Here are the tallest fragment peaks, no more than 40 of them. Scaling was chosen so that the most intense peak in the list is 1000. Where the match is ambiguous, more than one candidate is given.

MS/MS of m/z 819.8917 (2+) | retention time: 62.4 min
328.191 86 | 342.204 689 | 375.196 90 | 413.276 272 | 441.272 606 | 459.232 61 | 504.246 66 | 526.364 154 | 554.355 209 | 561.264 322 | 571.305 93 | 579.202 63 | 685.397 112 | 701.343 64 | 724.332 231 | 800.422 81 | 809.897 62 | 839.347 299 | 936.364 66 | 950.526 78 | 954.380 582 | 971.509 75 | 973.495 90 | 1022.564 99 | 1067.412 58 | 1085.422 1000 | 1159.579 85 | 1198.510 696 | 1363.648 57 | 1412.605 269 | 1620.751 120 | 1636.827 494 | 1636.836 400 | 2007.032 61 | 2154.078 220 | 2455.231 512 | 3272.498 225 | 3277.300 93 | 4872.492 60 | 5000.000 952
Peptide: LIDVIMDDYGENNK, very high, 99%
Formula: C70H111N17O26S
Monoisotopic mass: 1637.7607 Da
Error: +5.0 ppm
Share of listed intensity explained: 60%
Backbone bonds with an ion: 10 of 13
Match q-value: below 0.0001
Observed mass: 1637.769 Da
Stretches of unproven order: N12-K14
Peak assignments: y_9 at 1085.422, y_10 at 1198.510, b_3 at 342.204, b_4 at 441.272, y_8 at 954.380, y_5 at 561.264, y_7 at 839.347, a_4 at 413.276, y_12 at 1412.605, y_6 at 724.332, b_5 at 554.355, a_5 at 526.364, b_6 at 685.397, y_3 at 375.196, b_7 at 800.422, y_8-18 at 936.364, y_4 at 504.246, int(DVIM) at 459.232, y_9-18 at 1067.412

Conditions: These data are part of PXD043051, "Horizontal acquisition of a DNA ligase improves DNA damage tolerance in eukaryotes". Taxonomy: Adineta vaga. Protease used: trypsin. MS instrument: timsTOF Pro.